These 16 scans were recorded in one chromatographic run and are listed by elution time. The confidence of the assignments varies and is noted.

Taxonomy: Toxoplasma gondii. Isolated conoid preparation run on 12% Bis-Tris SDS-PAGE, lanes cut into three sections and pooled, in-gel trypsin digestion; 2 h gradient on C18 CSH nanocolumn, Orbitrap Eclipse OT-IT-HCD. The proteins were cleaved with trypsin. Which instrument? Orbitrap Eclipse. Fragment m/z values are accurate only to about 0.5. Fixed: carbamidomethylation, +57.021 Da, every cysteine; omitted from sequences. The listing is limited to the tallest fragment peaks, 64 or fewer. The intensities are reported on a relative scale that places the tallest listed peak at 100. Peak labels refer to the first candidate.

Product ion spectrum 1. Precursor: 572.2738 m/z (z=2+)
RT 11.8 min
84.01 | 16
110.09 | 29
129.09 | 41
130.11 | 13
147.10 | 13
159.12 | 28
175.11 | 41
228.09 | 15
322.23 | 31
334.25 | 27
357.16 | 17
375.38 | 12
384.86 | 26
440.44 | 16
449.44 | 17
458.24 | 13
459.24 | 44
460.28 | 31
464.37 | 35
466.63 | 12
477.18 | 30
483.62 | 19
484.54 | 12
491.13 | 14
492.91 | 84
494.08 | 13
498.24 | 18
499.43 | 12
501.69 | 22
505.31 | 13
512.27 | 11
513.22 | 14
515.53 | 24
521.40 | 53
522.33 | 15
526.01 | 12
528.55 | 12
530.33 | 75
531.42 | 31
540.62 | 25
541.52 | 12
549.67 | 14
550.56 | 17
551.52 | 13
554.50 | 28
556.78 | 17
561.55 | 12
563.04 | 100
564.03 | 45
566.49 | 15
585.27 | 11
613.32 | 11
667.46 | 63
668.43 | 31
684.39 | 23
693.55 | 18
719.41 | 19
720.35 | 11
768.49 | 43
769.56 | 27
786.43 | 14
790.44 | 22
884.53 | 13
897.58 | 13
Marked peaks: 563.04 -> parent-H2O++; 492.91 -> y8++; 530.33 -> y4+; 667.46 -> y5+; 521.40 -> y9++; 459.24 -> y3+; 768.49 -> y6+; 175.11 -> y1+; 668.43 -> y5+ isotope; 322.23 -> y2+; 531.42 -> y4+ isotope; 110.09 -> imm(H); 159.12 -> b2+; 334.25 -> y5++; 769.56 -> y6+ isotope; 384.86 -> y6++; 684.39 -> b7+; 357.16 -> b4-H2O+; 449.44 -> y7++; 228.09 -> b3-H2O+; 458.24 -> b5-H2O+; 897.58 -> y7+; 585.27 -> a6+; 512.27 -> y4-H2O+ or y9-H2O++; 613.32 -> b6+
Interpretation: TGSETHAHFR selected as M+1 (99%)

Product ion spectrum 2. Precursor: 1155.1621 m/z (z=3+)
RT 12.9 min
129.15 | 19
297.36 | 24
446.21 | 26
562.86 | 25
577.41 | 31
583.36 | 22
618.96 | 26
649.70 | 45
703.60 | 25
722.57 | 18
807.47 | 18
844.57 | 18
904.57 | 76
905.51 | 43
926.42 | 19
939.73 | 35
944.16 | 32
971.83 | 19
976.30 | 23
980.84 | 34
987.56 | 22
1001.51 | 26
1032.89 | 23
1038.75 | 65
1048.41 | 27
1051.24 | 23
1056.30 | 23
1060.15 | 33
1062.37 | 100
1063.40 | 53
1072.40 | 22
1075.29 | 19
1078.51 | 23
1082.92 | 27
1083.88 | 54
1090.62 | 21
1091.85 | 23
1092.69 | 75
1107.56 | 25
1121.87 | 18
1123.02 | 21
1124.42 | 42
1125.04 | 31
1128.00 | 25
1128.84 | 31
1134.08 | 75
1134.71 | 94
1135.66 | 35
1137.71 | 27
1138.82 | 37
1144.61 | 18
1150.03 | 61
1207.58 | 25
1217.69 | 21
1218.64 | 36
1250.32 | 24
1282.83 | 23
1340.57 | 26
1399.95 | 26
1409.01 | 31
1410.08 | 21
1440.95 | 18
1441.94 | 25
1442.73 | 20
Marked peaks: 904.57 -> y8+; 905.51 -> y8+ isotope; 1124.42 -> y19++; 1138.82 -> b20++; 1048.41 -> b19-NH3++ or b19-H2O++; 446.21 -> y4+; 1250.32 -> y21++; 1051.24 -> y9+; 583.36 -> y5+; 1217.69 -> b11+; 926.42 -> b17++; 1121.87 -> y29+++; 1440.95 -> y24++ or b25++; 807.47 -> y7+
Interpretation: TDAPAKHDEHDSHHGTN[Deamidated]NFYHM[Oxidation]PSHHSPSR (35%); else TDAPAKHDEHDSHHGTNN[Deamidated]FYHM[Oxidation]PSHHSPSR (10%); else none of these (55%)
The peaks do not settle the modification site.

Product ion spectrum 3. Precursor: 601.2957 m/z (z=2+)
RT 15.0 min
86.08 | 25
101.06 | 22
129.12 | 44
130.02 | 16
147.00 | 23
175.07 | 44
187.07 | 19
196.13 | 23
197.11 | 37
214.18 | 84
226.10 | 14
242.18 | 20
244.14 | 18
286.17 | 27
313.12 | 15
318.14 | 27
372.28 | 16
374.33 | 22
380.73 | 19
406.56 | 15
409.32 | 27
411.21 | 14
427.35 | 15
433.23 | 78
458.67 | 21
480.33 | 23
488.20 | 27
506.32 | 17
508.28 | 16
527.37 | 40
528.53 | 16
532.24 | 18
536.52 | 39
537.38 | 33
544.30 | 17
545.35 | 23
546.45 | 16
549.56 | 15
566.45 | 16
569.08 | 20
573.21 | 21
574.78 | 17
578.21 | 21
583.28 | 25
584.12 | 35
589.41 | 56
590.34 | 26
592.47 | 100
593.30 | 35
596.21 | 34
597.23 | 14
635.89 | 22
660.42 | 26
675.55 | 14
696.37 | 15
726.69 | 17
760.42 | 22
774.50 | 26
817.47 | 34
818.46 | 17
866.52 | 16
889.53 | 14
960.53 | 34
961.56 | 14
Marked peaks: 592.47 -> parent-H2O++; 214.18 -> a2+; 433.23 -> y4+; 589.41 -> y6+; 129.12 -> y1-H2O+; 960.53 -> y10+; 318.14 -> y3+; 774.50 -> y8+; 590.34 -> y6+ isotope; 660.42 -> y7+; 86.08 -> imm(L/I); 101.06 -> a1+; 242.18 -> b2+; 532.24 -> y5+; 866.52 -> b9-H2O+; 313.12 -> b3+; 411.21 -> b4-NH3+; 961.56 -> y10+ isotope; 889.53 -> y9+
Interpretation: QIADNAGVN[Deamidated]GNK (95%)

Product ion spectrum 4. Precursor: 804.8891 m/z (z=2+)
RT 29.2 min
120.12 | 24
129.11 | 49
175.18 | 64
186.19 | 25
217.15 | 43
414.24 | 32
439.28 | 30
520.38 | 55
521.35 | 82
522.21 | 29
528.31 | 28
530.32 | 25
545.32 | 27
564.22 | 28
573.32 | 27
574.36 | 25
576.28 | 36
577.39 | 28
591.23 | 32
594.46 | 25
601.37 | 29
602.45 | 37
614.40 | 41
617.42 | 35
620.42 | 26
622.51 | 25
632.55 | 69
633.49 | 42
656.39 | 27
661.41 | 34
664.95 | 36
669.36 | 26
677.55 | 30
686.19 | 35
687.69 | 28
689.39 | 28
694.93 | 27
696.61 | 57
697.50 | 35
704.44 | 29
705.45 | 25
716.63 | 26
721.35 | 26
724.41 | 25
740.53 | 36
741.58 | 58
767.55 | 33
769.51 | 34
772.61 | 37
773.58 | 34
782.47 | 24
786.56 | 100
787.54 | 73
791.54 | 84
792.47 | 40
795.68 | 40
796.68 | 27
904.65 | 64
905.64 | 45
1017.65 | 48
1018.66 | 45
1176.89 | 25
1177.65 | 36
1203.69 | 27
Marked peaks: 791.54 -> y6+; 175.18 -> y1+; 904.65 -> y7+; 696.61 -> y12++; 1017.65 -> y8+; 905.64 -> y7+ isotope; 217.15 -> b2+; 792.47 -> y6+ isotope; 795.68 -> parent-H2O++; 602.45 -> y10++; 576.28 -> y4+; 591.23 -> b6+; 439.28 -> y3+; 704.44 -> y5+ or b7+; 573.32 -> b6-H2O+; 1203.69 -> y10+
Interpretation: SETSGELLSQHYTR selected as M+1 (99%)

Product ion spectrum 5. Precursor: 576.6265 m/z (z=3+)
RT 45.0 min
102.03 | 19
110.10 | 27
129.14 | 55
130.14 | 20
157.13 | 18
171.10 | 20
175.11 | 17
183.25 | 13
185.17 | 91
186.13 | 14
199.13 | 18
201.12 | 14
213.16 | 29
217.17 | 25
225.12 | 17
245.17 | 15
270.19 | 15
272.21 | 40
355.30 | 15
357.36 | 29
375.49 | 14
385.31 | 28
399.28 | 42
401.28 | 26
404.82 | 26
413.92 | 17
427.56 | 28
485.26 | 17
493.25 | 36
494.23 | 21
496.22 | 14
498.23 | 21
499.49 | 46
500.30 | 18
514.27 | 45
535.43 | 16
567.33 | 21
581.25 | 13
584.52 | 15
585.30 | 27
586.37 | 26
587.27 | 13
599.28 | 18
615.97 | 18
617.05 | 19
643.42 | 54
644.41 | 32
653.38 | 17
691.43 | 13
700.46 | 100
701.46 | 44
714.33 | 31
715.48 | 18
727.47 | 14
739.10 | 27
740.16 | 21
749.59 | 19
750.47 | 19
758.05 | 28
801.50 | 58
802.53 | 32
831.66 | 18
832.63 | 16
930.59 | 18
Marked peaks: 700.46 -> y7+; 185.17 -> a2+; 801.50 -> y8+; 643.42 -> y6+; 499.49 -> y4+; 514.27 -> b10++; 701.46 -> y7+ isotope; 399.28 -> b8++; 272.21 -> y2+; 802.53 -> y8+ isotope; 213.16 -> b2+; 758.05 -> y15++; 385.31 -> y3+; 586.37 -> y5+; 401.28 -> y8++; 930.59 -> y9+; 157.13 -> y1-H2O+; 500.30 -> y4+ isotope; 175.11 -> y1+; 587.27 -> y5+ isotope
Interpretation: LVPTAEDAETGGSNLPR selected as M+1 (99%)

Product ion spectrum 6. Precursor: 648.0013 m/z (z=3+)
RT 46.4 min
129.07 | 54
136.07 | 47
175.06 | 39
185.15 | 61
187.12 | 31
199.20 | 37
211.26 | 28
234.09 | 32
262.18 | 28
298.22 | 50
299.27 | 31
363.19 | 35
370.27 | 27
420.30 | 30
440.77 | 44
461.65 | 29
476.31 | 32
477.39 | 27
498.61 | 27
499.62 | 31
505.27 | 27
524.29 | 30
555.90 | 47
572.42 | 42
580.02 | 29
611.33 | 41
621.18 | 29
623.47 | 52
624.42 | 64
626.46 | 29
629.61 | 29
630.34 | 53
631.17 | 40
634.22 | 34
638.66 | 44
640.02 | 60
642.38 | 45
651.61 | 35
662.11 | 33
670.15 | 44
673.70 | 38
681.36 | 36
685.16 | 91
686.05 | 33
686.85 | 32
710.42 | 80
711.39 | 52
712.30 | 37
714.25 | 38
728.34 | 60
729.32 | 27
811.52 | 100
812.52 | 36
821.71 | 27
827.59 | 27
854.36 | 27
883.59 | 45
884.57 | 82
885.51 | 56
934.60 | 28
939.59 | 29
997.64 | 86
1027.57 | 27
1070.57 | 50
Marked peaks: 811.52 -> y7+; 884.57 -> b17++; 710.42 -> y6+; 728.34 -> b7+; 623.47 -> y5+; 642.38 -> parent-H2O+++; 175.06 -> y1+; 812.52 -> y7+ isotope; 363.19 -> y3+; 476.31 -> y4+; 939.59 -> y8+; 629.61 -> b6+; 262.18 -> y2+; 370.27 -> b3+; 729.32 -> b7+ isotope
Interpretation: KQLGN[Deamidated]SVSTSQTSFLTSR (80%); else KQ[Deamidated]LGNSVSTSQTSFLTSR (10%)
The peaks do not settle the modification site.

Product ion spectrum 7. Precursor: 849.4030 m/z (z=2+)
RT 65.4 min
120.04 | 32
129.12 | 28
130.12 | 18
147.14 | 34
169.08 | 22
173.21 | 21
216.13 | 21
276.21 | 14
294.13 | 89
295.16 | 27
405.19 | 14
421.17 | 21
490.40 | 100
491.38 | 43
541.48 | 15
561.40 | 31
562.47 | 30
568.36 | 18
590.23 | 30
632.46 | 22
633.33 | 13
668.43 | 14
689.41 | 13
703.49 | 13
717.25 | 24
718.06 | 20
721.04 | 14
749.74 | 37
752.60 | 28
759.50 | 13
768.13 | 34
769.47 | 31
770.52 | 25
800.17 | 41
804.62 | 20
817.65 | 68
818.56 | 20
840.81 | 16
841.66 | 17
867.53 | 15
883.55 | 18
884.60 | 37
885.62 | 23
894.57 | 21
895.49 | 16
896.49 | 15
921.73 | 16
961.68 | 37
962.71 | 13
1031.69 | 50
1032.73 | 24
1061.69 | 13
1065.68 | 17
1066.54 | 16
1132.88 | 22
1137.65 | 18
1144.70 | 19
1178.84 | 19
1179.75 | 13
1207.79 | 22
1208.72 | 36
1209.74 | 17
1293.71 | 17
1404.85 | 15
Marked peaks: 490.40 -> y4+; 294.13 -> y2+; 1031.69 -> y9+; 491.38 -> y4+ isotope; 800.17 -> y14++; 749.74 -> y13++; 884.60 -> y8+; 1208.72 -> b11+; 147.14 -> y1+; 120.04 -> imm(F); 769.47 -> y7+; 561.40 -> y5+; 590.23 -> y10++; 129.12 -> y1-H2O+; 1032.73 -> y9+ isotope; 885.62 -> y8+ isotope; 632.46 -> y6+; 173.21 -> a2+; 1178.84 -> y10+; 1137.65 -> b10+; 1209.74 -> b11+ isotope; 1293.71 -> y11+; 840.81 -> parent-H2O++; 867.53 -> y8-NH3+; 1404.85 -> b13+; 405.19 -> b4+; 276.21 -> y2-H2O+; 721.04 -> y12++; 1179.75 -> y10+ isotope
Interpretation: VTGM[Oxidation]DFFN[Deamidated]HAAPVFK (90%)

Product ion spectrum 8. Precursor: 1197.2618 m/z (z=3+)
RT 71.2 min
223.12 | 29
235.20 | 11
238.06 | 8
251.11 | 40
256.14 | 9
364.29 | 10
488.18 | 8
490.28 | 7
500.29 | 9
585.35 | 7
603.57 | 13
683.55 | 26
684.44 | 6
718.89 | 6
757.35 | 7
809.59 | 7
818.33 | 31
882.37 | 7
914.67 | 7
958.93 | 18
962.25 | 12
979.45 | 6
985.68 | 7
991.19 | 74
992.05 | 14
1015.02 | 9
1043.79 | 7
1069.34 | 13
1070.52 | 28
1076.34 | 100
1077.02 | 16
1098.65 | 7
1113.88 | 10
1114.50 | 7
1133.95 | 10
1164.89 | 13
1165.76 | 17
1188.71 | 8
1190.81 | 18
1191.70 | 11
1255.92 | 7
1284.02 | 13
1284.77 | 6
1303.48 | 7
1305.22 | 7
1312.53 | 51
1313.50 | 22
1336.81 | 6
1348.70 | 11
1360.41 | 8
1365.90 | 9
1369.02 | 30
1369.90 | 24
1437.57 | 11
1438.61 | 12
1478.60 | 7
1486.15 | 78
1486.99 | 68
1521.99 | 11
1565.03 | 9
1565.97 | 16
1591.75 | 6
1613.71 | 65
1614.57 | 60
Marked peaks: 1486.15 -> y27++; 991.19 -> y27+++; 1613.71 -> y30++; 1312.53 -> y24++; 251.11 -> b2+; 818.33 -> y15++; 1369.02 -> y25++; 223.12 -> a2+; 683.55 -> y12++; 1190.81 -> y21++; 1077.02 -> b20++; 1284.02 -> y23++; 1069.34 -> y19++; 1437.57 -> y26++; 1348.70 -> y12-NH3+; 1113.88 -> y31+++; 1133.95 -> y20++; 364.29 -> b3+; 1565.03 -> y29++; 500.29 -> y8++; 1365.90 -> y12+; 585.35 -> y10++; 1098.65 -> y9+; 1043.79 -> y29+++; 882.37 -> y16++; 718.89 -> y13++
Interpretation: SYIPSAPHLGGENESTWQPTAPVAVQSPCVRPR selected as M+1 (50%); else SYIPSAPHLGGENESTWQ[Deamidated]PTAPVAVQSPCVRPR (30%); else SYIPSAPHLGGEN[Deamidated]ESTWQPTAPVAVQSPCVRPR (15%)
A deamidated peptide is hard to tell from a heavier isotope of the unmodified one.

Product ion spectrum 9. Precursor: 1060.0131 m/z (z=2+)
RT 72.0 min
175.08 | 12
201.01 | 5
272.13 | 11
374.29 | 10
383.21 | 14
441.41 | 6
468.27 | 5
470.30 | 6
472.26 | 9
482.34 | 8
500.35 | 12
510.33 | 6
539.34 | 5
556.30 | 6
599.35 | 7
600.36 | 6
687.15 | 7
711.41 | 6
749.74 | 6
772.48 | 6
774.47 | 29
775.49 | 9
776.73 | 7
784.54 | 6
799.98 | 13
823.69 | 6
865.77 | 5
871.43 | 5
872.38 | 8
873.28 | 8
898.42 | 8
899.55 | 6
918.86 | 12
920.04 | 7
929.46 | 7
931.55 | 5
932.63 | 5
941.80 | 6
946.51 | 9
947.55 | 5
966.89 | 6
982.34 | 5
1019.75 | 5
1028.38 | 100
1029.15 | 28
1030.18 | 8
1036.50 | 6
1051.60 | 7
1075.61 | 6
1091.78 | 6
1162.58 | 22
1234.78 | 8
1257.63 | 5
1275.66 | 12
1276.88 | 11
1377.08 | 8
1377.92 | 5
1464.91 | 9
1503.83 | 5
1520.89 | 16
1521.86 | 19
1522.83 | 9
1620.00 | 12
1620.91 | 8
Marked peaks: 774.47 -> y6+; 1162.58 -> y10+; 1520.89 -> y14+; 500.35 -> b5+; 1275.66 -> y11+; 1620.00 -> y15+; 175.08 -> y1+; 272.13 -> a3+; 472.26 -> a5+; 946.51 -> y8+; 775.49 -> y6+ isotope; 1620.91 -> y15+ isotope; 872.38 -> y7-NH3+; 482.34 -> b5-H2O+; 599.35 -> b6+; 929.46 -> y8-NH3+; 1075.61 -> y9+; 600.36 -> y4+; 871.43 -> y7-H2O+; 1503.83 -> y14-NH3+; 947.55 -> y8+ isotope; 1257.63 -> y11-H2O+
Interpretation: VEASLVGSTLSEGN[Deamidated]SSVYYR (95%)

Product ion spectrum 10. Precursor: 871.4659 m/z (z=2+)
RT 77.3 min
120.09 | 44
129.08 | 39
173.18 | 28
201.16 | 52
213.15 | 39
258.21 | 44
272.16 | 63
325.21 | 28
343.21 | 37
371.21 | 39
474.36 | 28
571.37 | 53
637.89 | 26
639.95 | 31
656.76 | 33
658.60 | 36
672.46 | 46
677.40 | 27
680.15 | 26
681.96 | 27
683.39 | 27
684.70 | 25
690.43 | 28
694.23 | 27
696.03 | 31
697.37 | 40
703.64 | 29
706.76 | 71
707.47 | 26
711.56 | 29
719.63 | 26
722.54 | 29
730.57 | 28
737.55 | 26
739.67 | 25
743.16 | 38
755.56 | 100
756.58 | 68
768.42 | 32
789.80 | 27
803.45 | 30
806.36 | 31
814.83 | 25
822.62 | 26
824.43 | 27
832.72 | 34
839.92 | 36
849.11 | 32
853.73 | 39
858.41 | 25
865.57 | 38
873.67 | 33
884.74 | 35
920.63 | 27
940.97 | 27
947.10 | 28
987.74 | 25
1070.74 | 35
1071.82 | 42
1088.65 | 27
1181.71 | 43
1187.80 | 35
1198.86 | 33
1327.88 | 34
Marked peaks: 755.56 -> y7+; 272.16 -> b3+; 571.37 -> y5+; 201.16 -> b2+; 129.08 -> y1-H2O+; 343.21 -> b4+; 658.60 -> y6+; 1070.74 -> y9+; 884.74 -> y8+; 1327.88 -> y11+; 1198.86 -> y10+; 173.18 -> a2+; 325.21 -> b4-H2O+; 474.36 -> y4+; 737.55 -> y7-H2O+
Interpretation: SLAAAEQWEPSPLTLK selected as M+1 (99%)

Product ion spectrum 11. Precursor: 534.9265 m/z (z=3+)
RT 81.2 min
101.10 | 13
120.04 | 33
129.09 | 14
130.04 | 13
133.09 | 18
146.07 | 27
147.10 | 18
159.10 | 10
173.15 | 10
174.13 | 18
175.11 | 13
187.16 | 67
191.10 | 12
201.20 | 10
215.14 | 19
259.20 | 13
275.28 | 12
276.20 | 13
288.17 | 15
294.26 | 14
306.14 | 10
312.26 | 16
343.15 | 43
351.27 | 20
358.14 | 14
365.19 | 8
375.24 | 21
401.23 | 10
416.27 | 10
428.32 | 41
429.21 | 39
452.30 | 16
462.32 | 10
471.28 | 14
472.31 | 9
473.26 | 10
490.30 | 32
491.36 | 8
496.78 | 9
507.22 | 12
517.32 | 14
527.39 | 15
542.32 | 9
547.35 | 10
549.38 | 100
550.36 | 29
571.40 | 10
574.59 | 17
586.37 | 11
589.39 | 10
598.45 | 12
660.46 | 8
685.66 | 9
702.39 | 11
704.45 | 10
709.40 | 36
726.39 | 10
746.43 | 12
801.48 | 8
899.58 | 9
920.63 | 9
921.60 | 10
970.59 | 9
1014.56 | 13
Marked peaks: none
Interpretation: unassigned

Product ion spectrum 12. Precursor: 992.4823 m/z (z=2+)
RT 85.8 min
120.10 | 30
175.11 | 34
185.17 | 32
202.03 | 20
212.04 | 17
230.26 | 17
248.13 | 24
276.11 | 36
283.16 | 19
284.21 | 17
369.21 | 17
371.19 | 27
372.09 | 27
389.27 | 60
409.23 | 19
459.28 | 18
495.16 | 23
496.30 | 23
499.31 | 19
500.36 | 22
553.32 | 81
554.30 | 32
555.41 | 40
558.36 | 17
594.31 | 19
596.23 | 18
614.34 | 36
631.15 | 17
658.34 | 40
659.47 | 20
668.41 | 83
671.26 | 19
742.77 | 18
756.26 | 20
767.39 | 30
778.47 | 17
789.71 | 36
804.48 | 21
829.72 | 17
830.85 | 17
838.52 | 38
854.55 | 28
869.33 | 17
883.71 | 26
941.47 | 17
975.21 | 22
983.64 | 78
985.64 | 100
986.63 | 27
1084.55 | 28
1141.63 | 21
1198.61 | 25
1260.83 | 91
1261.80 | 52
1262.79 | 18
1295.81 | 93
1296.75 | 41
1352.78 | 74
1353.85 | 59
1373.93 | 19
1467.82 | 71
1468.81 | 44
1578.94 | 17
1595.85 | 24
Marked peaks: 985.64 -> y9+; 1295.81 -> y13+; 668.41 -> y6+; 553.32 -> y5+; 983.64 -> parent-H2O++; 1352.78 -> y14+; 1467.82 -> y15+; 389.27 -> b3+; 1353.85 -> y14+ isotope; 1468.81 -> y15+ isotope; 1296.75 -> y13+ isotope; 838.52 -> y8+; 276.11 -> b2+; 614.34 -> b5-H2O+; 175.11 -> y1+; 554.30 -> y5+ isotope; 120.10 -> imm(F); 767.39 -> y7+; 1084.55 -> y10+; 986.63 -> y9+ isotope; 371.19 -> b3-H2O+; 1198.61 -> y12+; 248.13 -> a2+; 1595.85 -> y16+; 496.30 -> y4+; 500.36 -> b4-NH3+; 1141.63 -> y11+; 499.31 -> b4-H2O+; 671.26 -> b6-H2O+; 409.23 -> y3+
Interpretation: QFLQN[Deamidated]GPGGVFAVDGSSFR (85%); else none of these (15%)

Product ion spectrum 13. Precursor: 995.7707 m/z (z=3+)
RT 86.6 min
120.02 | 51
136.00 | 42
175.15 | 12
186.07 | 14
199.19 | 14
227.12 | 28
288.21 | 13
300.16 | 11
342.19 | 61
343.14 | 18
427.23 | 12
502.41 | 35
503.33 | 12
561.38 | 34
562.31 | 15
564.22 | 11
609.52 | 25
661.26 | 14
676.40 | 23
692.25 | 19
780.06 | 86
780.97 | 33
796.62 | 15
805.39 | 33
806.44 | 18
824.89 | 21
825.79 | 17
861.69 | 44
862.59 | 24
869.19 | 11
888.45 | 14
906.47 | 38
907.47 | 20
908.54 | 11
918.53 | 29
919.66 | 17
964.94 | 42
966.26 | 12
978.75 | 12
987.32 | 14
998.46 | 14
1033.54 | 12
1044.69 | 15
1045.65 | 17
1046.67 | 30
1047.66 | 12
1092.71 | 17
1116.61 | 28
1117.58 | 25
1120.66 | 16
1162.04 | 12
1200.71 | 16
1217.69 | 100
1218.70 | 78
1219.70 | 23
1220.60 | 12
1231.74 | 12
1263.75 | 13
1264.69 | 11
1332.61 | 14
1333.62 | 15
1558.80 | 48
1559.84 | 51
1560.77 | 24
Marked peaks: 1217.69 -> y11+; 780.06 -> y14++; 1218.70 -> y11+ isotope; 120.02 -> imm(F); 1559.84 -> y14+ isotope; 1558.80 -> y14+; 861.69 -> y15++; 136.00 -> imm(Y); 906.47 -> b8+; 502.41 -> b9++; 561.38 -> y5+; 805.39 -> y7+; 918.53 -> y8+; 1116.61 -> b10+; 609.52 -> y11++; 1117.58 -> b10+ isotope; 676.40 -> y6+; 907.47 -> b8+ isotope; 806.44 -> y7+ isotope; 919.66 -> y8+ isotope; 1120.66 -> y10+; 1200.71 -> y11-NH3+; 562.31 -> y5+ isotope; 1333.62 -> y12+ isotope; 1332.61 -> y12+; 888.45 -> b8-H2O+; 1263.75 -> b11+; 288.21 -> y2+; 175.15 -> y1+; 1033.54 -> y9+; 1264.69 -> b11+ isotope
Interpretation: TLQM[Oxidation]DEGDPLFYPEDPSDLEDSGEIR selected as M+1 (40%); else none of these (60%)

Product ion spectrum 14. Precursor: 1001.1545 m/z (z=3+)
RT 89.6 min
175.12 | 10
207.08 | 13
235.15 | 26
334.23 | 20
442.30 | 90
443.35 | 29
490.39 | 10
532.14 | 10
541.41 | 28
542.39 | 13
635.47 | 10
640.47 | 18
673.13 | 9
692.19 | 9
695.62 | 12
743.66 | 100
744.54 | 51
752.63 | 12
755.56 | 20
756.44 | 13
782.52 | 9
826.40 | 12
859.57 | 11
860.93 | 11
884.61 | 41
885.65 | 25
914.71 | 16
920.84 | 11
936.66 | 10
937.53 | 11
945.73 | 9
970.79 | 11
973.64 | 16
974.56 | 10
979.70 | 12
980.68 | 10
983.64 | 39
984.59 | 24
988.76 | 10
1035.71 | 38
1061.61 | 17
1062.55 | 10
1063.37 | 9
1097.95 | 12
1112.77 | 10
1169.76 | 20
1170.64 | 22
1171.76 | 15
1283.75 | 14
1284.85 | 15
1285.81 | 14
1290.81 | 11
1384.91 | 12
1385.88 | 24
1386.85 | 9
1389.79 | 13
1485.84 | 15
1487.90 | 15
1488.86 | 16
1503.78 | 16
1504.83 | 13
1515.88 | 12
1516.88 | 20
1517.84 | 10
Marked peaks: 743.66 -> b13-H2O++; 442.30 -> y4+; 884.61 -> y8+; 983.64 -> y9+; 443.35 -> y4+ isotope; 541.41 -> y5+; 235.15 -> b2+; 885.65 -> y8+ isotope; 984.59 -> y9+ isotope; 755.56 -> y7+; 1169.76 -> y11+; 334.23 -> b3+; 640.47 -> y6+; 1503.78 -> b13+; 1283.75 -> y12+; 1504.83 -> b13+ isotope; 542.39 -> y5+ isotope; 826.40 -> b7+; 752.63 -> b13++; 937.53 -> b8-NH3+; 859.57 -> b15++; 1112.77 -> y10+; 175.12 -> y1+
Interpretation: SFVFSEEKN[Deamidated]GYVDITNGEVEDVVPLGR selected as M+1 (85%); else none of these (15%)

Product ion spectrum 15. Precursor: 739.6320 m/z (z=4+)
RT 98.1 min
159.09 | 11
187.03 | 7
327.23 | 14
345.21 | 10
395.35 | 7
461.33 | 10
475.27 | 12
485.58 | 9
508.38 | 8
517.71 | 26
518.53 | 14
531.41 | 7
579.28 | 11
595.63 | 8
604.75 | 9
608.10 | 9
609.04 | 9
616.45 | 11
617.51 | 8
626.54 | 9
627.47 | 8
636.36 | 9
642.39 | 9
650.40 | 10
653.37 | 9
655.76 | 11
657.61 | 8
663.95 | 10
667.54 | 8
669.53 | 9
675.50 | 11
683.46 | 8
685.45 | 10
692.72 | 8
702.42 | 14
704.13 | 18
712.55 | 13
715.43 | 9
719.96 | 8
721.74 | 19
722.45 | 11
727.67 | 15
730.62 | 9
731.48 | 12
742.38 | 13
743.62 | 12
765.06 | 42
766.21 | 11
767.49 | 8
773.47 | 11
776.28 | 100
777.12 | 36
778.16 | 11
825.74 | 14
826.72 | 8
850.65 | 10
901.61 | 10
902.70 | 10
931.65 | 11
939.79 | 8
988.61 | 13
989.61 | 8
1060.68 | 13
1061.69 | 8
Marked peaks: 776.28 -> y15++; 765.06 -> y22+++; 327.23 -> b4-H2O+; 702.42 -> y6+; 159.09 -> a2+; 773.47 -> y7+; 931.65 -> b10+; 345.21 -> b4+; 939.79 -> y18++; 767.49 -> y15-H2O++; 508.38 -> y4+; 187.03 -> b2+
Interpretation: DASAVGYPAVM[Oxidation]NLVPPSIAALQ[Deamidated]AGHVFSR (65%); else DASAVGYPAVM[Oxidation]N[Deamidated]LVPPSIAALQAGHVFSR (15%); else none of these (20%)
The peaks do not settle the modification site.

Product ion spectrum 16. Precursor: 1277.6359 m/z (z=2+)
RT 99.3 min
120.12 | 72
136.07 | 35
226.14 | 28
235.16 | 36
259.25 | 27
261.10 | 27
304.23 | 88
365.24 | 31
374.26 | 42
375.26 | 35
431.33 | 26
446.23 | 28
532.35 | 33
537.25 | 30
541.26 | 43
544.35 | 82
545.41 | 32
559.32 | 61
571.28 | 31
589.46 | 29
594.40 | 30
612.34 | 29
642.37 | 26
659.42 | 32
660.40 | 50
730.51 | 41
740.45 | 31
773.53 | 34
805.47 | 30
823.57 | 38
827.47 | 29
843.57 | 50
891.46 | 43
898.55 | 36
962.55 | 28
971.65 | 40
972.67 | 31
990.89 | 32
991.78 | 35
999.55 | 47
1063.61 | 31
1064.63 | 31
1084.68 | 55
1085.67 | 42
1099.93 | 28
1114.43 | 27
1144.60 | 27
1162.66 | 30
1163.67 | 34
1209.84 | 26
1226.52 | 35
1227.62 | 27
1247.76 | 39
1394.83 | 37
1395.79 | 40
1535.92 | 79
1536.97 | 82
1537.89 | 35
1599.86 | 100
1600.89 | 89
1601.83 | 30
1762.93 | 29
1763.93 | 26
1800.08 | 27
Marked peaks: 304.23 -> b3+; 544.35 -> y4+; 120.12 -> imm(F); 1084.68 -> y9+; 843.57 -> y7+; 1085.67 -> y9+ isotope; 730.51 -> y6+; 971.65 -> y8+; 1247.76 -> y10+; 1394.83 -> y11+; 136.07 -> imm(Y); 659.42 -> y5+; 545.41 -> y4+ isotope; 972.67 -> y8+ isotope; 431.33 -> y3+; 642.37 -> y5-NH3+ or a7+
Interpretation: GVFAPTPEDSSAFYIQLADLQQR selected as M+1 (99%)